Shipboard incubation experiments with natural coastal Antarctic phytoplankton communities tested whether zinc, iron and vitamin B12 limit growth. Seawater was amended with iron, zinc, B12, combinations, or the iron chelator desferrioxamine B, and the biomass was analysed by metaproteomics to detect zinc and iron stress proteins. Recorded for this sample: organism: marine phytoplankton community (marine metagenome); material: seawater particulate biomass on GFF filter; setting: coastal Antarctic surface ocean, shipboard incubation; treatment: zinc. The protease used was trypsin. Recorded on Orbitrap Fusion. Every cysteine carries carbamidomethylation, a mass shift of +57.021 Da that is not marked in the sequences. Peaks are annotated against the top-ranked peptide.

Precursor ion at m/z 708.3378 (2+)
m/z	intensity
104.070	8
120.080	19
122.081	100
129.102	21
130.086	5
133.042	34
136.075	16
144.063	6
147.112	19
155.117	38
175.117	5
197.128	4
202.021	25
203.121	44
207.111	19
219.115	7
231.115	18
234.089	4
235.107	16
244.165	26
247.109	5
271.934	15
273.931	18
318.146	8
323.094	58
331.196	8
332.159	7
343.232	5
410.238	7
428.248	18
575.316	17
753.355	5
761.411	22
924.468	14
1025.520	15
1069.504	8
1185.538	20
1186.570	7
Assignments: y1 +K = 147.112; y2 +P = 244.165; y3 +S = 331.196; y4 +P = 428.248; y5 +F = 575.316; y7 +SV = 761.411; y8 +Y = 924.468; y9 +T = 1025.520; y10 +C = 1185.538; b2 +VM = 231.115; y1-H2O = 129.102; y1-NH3 = 130.086; y4-H2O = 410.238; a2 = 203.121; internal FPS = 332.159; imm F = 120.080; imm C(cam) = 133.042; imm Y = 136.075
Leading candidate: VMCTYSVFPSPK (99%)
Formula: C64H98N14O18S2 | Calculated mass: 1414.6625 Da | Share of listed intensity explained: 48% | Bonds covered: 9 of 11 | Order not fixed by the main ion series: V1-M2, S6-V7